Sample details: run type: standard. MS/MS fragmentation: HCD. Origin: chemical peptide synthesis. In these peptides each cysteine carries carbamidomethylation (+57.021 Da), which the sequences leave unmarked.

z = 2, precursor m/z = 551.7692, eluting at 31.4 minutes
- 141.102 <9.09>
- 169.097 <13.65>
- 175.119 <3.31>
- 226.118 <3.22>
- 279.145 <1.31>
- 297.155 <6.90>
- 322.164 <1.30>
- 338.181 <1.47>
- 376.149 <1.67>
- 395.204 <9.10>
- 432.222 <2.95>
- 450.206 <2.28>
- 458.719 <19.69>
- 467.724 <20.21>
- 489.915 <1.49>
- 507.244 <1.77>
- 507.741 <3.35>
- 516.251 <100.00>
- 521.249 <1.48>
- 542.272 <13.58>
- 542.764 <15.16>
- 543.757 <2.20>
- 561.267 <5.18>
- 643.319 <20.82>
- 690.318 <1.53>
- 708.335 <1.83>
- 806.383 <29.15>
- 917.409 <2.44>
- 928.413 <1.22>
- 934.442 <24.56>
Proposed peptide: APQYTFGYR - 99%
Mods: none | Calculated mass: 1101.5243 Da | Stretches of unproven order: none
Explained peaks:
* 175.12 = y1
* 338.18 = y2
* 395.20 = y3
* 542.27 = y4
* 643.32 = y5
* 322.16 = y5^2
* 806.38 = y6
* 934.44 = y7
* 467.72 = y7^2
* 516.25 = y8^2
* 169.10 = b2
* 297.16 = b3
* 561.27 = b5
* 708.34 = b6
* 928.41 = b8
* 917.41 = y7-17
* 458.72 = y7-18^2
* 507.24 = y8-18^2
* 507.74 = y8-17^2
* 279.15 = b3-18
* 690.32 = b6-18
* 141.10 = a2
* 542.76 = prec-18^2
* 226.12 = internal-PQ